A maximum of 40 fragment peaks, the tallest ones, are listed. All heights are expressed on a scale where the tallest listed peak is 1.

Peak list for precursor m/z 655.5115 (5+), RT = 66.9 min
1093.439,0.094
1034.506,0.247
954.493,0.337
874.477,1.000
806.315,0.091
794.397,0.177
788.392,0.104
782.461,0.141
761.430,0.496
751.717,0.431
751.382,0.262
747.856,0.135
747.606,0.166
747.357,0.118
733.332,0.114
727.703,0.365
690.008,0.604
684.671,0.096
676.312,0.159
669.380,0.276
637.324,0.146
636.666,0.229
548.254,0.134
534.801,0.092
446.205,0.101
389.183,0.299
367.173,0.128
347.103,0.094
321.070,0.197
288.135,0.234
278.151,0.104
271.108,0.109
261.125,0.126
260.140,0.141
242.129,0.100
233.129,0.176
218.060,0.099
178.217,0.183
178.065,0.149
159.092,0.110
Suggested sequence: WTPYQGC[+57.0215]EALC[+57.0215]C[+57.0215]PEPKLDSAQITQHRK (99%)
Modified residues: carbamidomethylation on C7, carbamidomethylation on C11 and carbamidomethylation on C12; Chemical formula: C140H217N41O44S3; Precursor error: +1.4 ppm; Intensity explained: 82%; Cleavages seen: 14 of 26
Peaks accounted for:
1093.439,0.094 = b9
1034.506,0.247 = y17 2+
954.493,0.337 = y16 2+
874.477,1.000 = y15 2+
806.315,0.091 = ?
794.397,0.177 = y20 3+
788.392,0.104 = ?
782.461,0.141 = y6
761.430,0.496 = y13 2+
751.717,0.431 = y19 3+ M+1
751.382,0.262 = y19 3+
747.856,0.135 = ?
747.606,0.166 = ?
747.357,0.118 = ?
733.332,0.114 = b6
727.703,0.365 = y18 3+
690.008,0.604 = y17 3+
684.671,0.096 = ?
676.312,0.159 = b5
669.380,0.276 = y5
637.324,0.146 = ?
636.666,0.229 = y16 3+
548.254,0.134 = b4
534.801,0.092 = y9 2+
446.205,0.101 = internal PYQG
389.183,0.299 = internal PYQ
367.173,0.128 = b3-H2O
347.103,0.094 = internal GC[+57.0215]E
321.070,0.197 = internal C[+57.0215]C[+57.0215]
288.135,0.234 = b2
278.151,0.104 = ?
271.108,0.109 = ?
261.125,0.126 = internal PY
260.140,0.141 = a2
242.129,0.100 = ?
233.129,0.176 = internal PY-CO
218.060,0.099 = internal GC[+57.0215]
178.217,0.183 = ?
178.065,0.149 = ?
159.092,0.110 = imm. W

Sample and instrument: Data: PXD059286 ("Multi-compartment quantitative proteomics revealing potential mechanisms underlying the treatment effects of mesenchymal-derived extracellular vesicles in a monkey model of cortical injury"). In terms of species, the sample is from Macaca mulatta. The sample: material: depleted plasma; health: cortical injury of primary motor cortex; time: 14 days after injury (before second infusion). The peptides come from proteins digested with trypsin. Precursors were fragmented using HCD; instrument: Orbitrap Fusion Lumos.